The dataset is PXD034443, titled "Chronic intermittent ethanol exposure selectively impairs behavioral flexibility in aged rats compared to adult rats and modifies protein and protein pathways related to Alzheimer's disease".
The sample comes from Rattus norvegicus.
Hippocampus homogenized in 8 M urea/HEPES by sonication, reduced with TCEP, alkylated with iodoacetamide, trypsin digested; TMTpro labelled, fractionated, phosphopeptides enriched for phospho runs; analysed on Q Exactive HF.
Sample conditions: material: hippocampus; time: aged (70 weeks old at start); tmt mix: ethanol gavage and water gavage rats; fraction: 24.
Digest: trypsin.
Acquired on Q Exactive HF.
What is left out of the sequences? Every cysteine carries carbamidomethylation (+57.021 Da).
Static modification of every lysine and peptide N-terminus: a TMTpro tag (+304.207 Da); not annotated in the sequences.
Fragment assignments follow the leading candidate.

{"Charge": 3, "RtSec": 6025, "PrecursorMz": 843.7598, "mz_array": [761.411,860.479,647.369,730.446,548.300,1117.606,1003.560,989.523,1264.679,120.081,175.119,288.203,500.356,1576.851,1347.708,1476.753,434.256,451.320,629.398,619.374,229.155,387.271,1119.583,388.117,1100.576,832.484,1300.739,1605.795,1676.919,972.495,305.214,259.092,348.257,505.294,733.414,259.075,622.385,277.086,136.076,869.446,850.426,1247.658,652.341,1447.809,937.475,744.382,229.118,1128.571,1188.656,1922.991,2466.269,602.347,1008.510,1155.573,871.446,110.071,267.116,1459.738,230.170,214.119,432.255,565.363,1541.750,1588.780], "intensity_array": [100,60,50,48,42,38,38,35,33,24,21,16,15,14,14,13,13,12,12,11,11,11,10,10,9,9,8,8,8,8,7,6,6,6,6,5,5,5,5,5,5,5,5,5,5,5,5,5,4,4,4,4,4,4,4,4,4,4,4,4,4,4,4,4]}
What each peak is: 175.119 y1, 288.203 y2, 387.271 y3, 500.356 y4, 629.398 y5, 730.446 y6, 1003.560 y8, 1117.606 y9, 1264.679 y10, 434.256 b1, 548.300 b2, 647.369 b3, 761.411 b4, 860.479 b5, 989.523 b6, 1347.708 y11-CH4SO, 1476.753 y12-CH4SO, 1605.795 y13-CH4SO, 744.382 b4-NH3, 972.495 b6-NH3, 619.374 a3, 733.414 a4, 832.484 a5, 214.119 int NV, 229.118 int VE, 259.075 int EM(+15.99)-H2O, 259.092 int EE, 277.086 int EM(+15.99), 120.081 immonium F, 305.214 whole tag
Top candidate: ENVNVEEM(+15.99)FNCITELVLR
Chance of being right: 99%
Elemental formula: C102[13C]7H178N26[15N]2O36S2 | Bond coverage: 15 of 17 | Species: Rattus norvegicus | Measured neutral mass: 2528.258 Da